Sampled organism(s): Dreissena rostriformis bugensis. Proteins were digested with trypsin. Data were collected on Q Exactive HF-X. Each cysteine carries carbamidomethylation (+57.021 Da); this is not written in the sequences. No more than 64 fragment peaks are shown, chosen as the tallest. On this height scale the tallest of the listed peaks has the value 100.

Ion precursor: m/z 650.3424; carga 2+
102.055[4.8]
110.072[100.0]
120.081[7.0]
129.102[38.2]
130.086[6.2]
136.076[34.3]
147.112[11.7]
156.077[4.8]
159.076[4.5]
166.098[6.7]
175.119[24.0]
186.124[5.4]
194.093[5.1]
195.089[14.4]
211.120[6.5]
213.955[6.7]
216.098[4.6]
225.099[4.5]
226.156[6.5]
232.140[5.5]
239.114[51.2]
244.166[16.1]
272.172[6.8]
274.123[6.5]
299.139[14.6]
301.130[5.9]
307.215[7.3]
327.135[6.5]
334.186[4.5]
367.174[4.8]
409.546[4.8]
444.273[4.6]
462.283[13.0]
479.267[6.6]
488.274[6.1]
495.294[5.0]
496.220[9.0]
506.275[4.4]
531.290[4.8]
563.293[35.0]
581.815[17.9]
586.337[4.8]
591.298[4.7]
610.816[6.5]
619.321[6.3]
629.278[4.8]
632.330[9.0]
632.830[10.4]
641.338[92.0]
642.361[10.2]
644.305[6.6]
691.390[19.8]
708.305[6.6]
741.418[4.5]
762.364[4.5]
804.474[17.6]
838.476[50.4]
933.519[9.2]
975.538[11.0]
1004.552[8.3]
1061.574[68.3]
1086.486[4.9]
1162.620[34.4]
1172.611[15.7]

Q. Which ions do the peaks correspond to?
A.
ion	m/z
y1	175.119
y4	506.275
y5	563.293
y6	691.390
y7	804.474
y8	933.519
y9	1004.552
y10	1061.574
y10++	531.290
y11	1162.620
y11++	581.815
b2	239.114
b4	367.174
b5	496.220
a2	211.120
precursor-H2O++	641.338
int(TG)	159.076
int(KG)	186.124
imm E	102.055
imm H	110.072
imm F	120.081

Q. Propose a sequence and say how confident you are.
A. HTGAELKGPFSR [confident]